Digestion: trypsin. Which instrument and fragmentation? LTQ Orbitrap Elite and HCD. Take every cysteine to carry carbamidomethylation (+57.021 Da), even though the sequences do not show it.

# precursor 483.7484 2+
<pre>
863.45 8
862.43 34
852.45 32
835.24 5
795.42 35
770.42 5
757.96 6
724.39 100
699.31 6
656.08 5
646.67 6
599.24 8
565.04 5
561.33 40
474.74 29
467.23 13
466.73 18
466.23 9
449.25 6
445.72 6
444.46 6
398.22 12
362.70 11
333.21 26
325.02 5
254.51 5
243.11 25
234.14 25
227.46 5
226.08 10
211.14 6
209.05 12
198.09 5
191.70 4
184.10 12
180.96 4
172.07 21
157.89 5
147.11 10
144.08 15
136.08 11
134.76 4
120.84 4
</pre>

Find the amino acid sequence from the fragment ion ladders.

The precursor is at m/z 483.7484, its charge is 2+, and its neutral mass is 965.482 Da.

y ions: C-terminus first, starting mass water plus a proton (19.018):
y1 147.11: +128.09 = K
y2 234.14: +87.03 = S
y3 333.21: +99.07 = V
y 561.33: +228.12 = possibly D + L/I, or E + V (order not shown)
y 724.39: +163.06 = Y
y 795.42: +71.03 = A
y 852.45: +57.03 = G
Final y -> MH+: 114.04 = N

Here is the b series, read from the N-terminus and starting from a proton (1.007):
b2 172.07: +171.06 = possibly G + N (order not shown)
b3 243.11: +71.04 = A

The steps fix NGAY<228.12>VSK, where a mass stands for residues that they leave open.

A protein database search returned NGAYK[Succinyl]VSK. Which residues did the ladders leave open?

228.12 = K[Succinyl] (calculated 228.111)
Peptide mass: 965.482 Da (calculated).

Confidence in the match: probable
Peaks accounted for:
ion	m/z
immonium Y	136.08
a2	144.08
y1	147.11
b2	172.07
b3-NH3	226.08
y2	234.14
b3	243.11
y3	333.21
y5^2	362.70
y6^2	398.22
precursor-H2O^2	474.74
y4	561.33
y5	724.39
y6	795.42
y7	852.45